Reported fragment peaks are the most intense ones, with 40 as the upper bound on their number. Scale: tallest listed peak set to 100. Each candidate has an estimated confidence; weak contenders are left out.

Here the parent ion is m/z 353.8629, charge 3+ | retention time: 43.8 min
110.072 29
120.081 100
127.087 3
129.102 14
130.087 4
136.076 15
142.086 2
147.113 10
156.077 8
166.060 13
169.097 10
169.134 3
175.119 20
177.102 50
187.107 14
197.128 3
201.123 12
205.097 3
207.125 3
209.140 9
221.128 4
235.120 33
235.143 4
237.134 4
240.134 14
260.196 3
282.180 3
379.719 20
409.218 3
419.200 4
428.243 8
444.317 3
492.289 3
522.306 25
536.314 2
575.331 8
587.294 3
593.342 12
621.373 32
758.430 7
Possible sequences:
  GFPHVIYAR [99%]
Modifications: none | Theoretical neutral mass: 1058.5661 Da | Precursor mass error: +0.7 ppm | Intensity explained: 69% | Bonds covered: 6 of 8 | Protein match: Mothers against decapentaplegic homolog 4 (SMAD4, Q13485) | Position in protein: 89-97 | Species: Homo sapiens | Observed mass: 1058.567 Da
Marked peaks: {"175.119": "y1", "409.218": "y3", "522.306": "y4", "621.373": "y5", "758.430": "y6", "379.719": "y6²⁺", "428.243": "y7²⁺", "205.097": "b2", "177.102": "a2", "207.125": "internal PH-CO", "209.140": "internal HV-CO", "235.120": "internal PH", "237.134": "internal HV", "110.072": "imm H", "120.081": "imm F", "136.076": "imm Y"}

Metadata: The biological source of the sample is Homo sapiens. The sample: material: tumor tissue; clinical group: adamantinomatous craniopharyngioma. Digestion protease: trypsin. The mass spectrometer used was Q Exactive Plus, with HCD as the fragmentation method.